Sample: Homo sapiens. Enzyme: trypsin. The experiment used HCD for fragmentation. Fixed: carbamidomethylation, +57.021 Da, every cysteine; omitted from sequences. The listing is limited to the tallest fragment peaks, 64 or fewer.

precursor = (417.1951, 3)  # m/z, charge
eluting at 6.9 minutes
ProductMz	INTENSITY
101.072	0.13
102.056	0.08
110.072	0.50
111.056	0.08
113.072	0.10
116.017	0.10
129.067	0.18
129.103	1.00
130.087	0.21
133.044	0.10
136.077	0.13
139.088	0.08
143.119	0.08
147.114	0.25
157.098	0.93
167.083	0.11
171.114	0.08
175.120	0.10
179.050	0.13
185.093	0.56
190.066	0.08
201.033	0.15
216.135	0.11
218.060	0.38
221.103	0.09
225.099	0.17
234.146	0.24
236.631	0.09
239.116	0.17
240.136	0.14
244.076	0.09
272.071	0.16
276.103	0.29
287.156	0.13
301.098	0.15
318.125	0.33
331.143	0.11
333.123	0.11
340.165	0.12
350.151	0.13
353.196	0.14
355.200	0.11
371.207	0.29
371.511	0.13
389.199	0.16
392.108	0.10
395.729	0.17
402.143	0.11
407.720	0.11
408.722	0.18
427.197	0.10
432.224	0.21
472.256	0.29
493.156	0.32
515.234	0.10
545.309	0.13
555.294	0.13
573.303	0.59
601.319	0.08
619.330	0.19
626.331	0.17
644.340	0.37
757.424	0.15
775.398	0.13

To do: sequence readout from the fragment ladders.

In neutral form, the 3+ precursor at m/z 417.1951 has a mass of 1248.563 Da.

Take water plus a proton (19.018) as the start and read the y series from the C-terminus:
y1 147.114: +128.096 = K
y2 234.146: +87.032 = S
y3 371.207: +137.061 = H
y4 472.256: +101.049 = T
y5 573.303: +101.047 = T
y6 644.340: +71.037 = A
y7 757.424: +113.084 = L/I
Last y ion to MH+: 492.15 = an open gap

b fragments, read from the N-terminus, starting with one proton (1.007):
b2 276.103: +275.096 = a gap, perhaps M(+15.99) + Q
b3 333.123: +57.020 = G
b4 493.156: +160.033 = C(+57.02)

The steps fix <275.096>GCLATTHSK, where a mass stands for residues that they leave open. Read L as L or I.

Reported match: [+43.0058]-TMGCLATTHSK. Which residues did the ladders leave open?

The gap of 275.096 is [+43.0058]-TM, calculated 275.094.
The peptide's calculated mass is 1248.559 Da.

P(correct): 99%
Annotation:
* 129.103 = y1-H2O+
* 573.303 = y5+
* 110.072 = immonium H
* 644.340 = y6+
* 493.156 = b4+
* 472.256 = y4+
* 371.207 = y3+
* 276.103 = b2+
* 147.114 = y1+
* 234.146 = y2+
* 130.087 = y1-NH3+
* 626.331 = y6-H2O+
* 757.424 = y7+
* 353.196 = y3-H2O+
* 287.156 = y5++
* 555.294 = y5-H2O+
* 340.165 = internal TTH
* 331.143 = internal GCL
* 216.135 = y2-H2O+
* 333.123 = b3+
* 133.044 = immonium C(cam)
* 427.197 = internal TTHS
* 236.631 = y4++